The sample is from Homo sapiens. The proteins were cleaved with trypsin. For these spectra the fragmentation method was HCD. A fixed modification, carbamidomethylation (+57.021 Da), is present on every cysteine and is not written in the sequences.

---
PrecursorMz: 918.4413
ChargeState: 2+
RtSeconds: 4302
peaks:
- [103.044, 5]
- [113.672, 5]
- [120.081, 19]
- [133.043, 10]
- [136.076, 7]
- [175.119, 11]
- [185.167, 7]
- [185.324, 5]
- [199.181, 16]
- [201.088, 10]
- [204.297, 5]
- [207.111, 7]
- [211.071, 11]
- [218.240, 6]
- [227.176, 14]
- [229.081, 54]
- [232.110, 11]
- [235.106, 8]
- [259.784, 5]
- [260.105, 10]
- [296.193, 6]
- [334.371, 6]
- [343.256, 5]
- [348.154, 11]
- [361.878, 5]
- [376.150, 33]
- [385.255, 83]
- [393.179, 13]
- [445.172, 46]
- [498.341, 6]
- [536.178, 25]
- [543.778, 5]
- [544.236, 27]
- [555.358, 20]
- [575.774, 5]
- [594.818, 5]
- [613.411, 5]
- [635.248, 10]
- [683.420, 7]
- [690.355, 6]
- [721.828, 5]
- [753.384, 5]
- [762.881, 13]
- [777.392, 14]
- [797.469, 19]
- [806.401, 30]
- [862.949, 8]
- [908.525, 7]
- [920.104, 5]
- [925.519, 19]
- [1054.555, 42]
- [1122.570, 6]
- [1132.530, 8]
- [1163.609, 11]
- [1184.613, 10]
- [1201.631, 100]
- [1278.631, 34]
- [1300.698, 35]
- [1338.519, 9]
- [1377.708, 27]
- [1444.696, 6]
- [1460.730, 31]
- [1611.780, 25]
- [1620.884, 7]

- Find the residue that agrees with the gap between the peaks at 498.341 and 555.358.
  Observed difference: 57.017. Matching residue: glycine (G). Residue mass: 57.021.

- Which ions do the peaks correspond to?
  F immonium (120.08), C(cam) immonium (133.04), y1+ (175.12), a2+ (201.09), b2-H2O+ (211.07), b2+ (229.08), internal CV-CO (232.11), internal CV (260.11), a3+ (348.15), b3+ (376.15), y3+ (385.26), y4+ (498.34), b4+ (536.18), y5+ (555.36), b5+ (635.25), y6+ (683.42), y8+ (925.52), y9+ (1054.56), y10-NH3+ (1184.61), y10+ (1201.63), y11+ (1300.70), y12+ (1460.73)

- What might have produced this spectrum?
  (ac)-DAFCVFEQNQGLPLR
Certainty: 0.99

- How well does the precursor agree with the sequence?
  Calculated m/z 918.4409 implies an error of +0.5 ppm.

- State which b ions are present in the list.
  b2, b3, b4 and b5.

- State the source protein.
  Amine oxidase [copper-containing] 3 (AOC3, Q16853), residues 427 to 441.